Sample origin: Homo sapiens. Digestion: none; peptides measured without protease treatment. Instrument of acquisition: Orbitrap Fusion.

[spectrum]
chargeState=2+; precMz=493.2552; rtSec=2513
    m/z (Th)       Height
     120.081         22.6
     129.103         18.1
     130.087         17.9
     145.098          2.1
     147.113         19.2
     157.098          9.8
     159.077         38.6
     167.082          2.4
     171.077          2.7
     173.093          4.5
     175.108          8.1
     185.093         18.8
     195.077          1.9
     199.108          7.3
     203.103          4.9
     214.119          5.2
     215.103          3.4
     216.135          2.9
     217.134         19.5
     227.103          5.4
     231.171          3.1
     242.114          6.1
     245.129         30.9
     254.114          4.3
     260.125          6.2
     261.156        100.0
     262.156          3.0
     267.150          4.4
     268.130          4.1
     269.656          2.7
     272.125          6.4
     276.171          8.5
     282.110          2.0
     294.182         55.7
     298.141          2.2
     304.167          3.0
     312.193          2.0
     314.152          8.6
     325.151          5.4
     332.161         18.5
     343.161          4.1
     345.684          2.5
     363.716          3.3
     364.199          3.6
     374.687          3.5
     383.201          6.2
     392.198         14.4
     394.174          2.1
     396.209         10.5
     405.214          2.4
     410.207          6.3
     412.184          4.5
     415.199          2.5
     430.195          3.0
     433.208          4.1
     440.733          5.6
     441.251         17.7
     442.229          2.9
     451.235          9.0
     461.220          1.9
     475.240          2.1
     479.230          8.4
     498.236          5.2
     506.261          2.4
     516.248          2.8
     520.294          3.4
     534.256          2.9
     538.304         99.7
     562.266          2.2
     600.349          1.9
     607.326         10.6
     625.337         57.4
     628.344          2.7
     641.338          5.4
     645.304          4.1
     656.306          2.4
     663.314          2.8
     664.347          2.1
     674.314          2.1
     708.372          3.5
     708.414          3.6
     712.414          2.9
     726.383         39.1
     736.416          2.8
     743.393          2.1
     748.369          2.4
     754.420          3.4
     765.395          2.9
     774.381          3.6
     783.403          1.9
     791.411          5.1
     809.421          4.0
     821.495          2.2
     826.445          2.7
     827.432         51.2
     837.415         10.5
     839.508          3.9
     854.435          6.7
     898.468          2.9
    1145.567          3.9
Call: SATTSPFFK 99%
PTMs: none
Chemical formula: C46H68N10O14
Calculated monoisotopic mass: 984.4916 Da
Intensity explained: 67%
Protein: Protein numb homolog (NUMB, P49757)
Protein positions: 569-577
Observed mass: 984.496 Da
Peak assignments:
538.304 y4
625.337 y5
294.182 y2
827.432 y7
726.383 y6
159.077 b2
245.129 int(PF)
120.081 immonium F
217.134 int(PF-28)
147.113 y1
185.093 int(SP)
332.161 int(SPF)
129.103 y1-18
130.087 y1-17
441.251 y3
392.198 int(PFF)
607.326 y5-18
157.098 int(SP-28)
314.152 int(SPF-18)
276.171 y2-18
479.230 int(SPFF)
175.108 int(TT-28)
260.125 b3
242.114 b3-18
440.733 y8-18^2
203.103 int(TT)
173.093 int(AT)
433.208 int(TSPF)
343.161 b4-18
809.421 y7-18
708.372 y6-18
520.294 y4-18
430.195 b5-18
304.167 y5-18^2
898.468 y8
269.656 y4^2
405.214 y7-18^2
167.082 int(SP-18)
145.098 int(AT-28)
674.314 b7-18